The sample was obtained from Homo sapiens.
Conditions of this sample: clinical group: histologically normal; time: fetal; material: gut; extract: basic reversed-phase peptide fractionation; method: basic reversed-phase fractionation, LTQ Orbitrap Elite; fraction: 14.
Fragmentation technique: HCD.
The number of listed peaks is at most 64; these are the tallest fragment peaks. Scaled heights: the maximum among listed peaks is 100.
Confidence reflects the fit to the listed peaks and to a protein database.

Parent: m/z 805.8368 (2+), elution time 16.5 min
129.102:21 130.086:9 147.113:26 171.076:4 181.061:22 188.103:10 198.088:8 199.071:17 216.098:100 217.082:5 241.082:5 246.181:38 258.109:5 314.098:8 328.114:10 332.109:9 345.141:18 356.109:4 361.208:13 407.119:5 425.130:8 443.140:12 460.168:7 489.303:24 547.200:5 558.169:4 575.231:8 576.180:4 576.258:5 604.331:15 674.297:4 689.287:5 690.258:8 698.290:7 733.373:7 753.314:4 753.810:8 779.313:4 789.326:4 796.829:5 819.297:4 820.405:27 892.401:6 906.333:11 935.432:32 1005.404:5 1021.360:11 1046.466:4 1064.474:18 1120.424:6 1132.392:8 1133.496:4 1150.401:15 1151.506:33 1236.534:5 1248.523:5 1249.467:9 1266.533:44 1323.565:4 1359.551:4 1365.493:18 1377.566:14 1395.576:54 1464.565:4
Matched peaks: 147.113 [y1+] | 246.181 [y2+] | 361.208 [y3+] | 489.303 [y4+] | 604.331 [y5+] | 733.373 [y6+] | 820.405 [y7+] | 935.432 [y8+] | 1064.474 [y9+] | 1151.506 [y10+] | 576.258 [y10++] | 1266.533 [y11+] | 1395.576 [y12+] | 698.290 [y12++] | 216.098 [b2+] | 345.141 [b3+] | 460.168 [b4+] | 547.200 [b5+] | 1365.493 [b12+] | 1464.565 [b13+] | 129.102 [y1-H2O+] | 130.086 [y1-NH3+] | 1046.466 [y9-H2O+] | 1133.496 [y10-H2O+] | 1248.523 [y11-H2O+] | 1377.566 [y12-H2O+] | 689.287 [y12-H2O++] | 753.314 [y13-H2O++] | 753.810 [y13-NH3++] | 198.088 [b2-H2O+] | 199.071 [b2-NH3+] | 328.114 [b3-NH3+] | 443.140 [b4-NH3+] | 188.103 [a2+] | 796.829 [precursor-H2O++] | 217.082 [SE internal] | 258.109 [QE internal] | 314.098 [EDS-H2O internal] | 332.109 [EDS internal]
Proposed peptide: SQEDSEDSEDKDVK
Confidence: 99%
Molecular formula: C62H99N17O33
Precursor error: -0.0 ppm
Share of listed intensity explained: 79%
Bond coverage: 12 of 13
Organism: Homo sapiens
Observed mass: 1609.659 Da
Order not fixed by the main ion series: S1-Q2